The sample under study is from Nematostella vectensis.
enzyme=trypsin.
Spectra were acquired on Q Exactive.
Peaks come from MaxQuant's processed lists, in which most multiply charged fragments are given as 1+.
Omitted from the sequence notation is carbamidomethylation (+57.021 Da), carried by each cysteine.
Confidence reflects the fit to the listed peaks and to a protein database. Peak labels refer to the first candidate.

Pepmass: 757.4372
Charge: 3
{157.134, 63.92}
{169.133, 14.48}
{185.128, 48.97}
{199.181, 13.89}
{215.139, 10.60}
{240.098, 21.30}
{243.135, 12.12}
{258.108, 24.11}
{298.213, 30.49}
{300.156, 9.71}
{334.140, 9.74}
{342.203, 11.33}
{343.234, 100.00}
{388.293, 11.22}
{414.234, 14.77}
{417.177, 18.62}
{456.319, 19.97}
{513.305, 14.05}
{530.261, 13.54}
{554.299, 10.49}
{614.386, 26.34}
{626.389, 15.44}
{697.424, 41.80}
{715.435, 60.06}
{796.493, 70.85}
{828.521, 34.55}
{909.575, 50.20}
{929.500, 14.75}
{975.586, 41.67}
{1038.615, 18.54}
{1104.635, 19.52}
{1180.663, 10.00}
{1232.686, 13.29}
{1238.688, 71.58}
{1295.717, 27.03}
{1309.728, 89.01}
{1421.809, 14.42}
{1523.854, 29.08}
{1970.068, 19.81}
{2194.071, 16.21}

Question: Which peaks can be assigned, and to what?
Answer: 343.234 = y3, 456.319 = y4, 614.386 = y6, 715.435 = y7, 828.521 = y8, 975.586 = y9, 1104.635 = y10, 1232.686 = y11, 697.424 = b7, 796.493 = b8, 909.575 = b9, 1038.615 = b10, 1295.717 = b12, 1970.068 = y18-NH3, 157.134 = int AL-CO, 185.128 = int AL, 215.139 = int LT, 240.098 = int EQ-H2O, 243.135 = int IE, 258.108 = int EQ, 342.203 = int VIE, 414.234 = int KDAV

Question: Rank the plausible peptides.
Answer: GIIKDAVVIEQEFLTSALPVK, secure

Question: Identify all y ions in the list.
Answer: y3, y4, y6, y7, y8, y9, y10 and y11.

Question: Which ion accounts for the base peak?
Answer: m/z 343.234 represents y3, namely the last 3 residues (PVK), charge 1+.

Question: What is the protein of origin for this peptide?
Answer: Uncharacterized protein (NEMVEDRAFT_v1g236860, A7S2C1), residues 286 to 306; the same sequence is also encoded elsewhere (other genes: 2).

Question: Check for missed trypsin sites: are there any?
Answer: Cleavage did not occur after K4; the total is 1.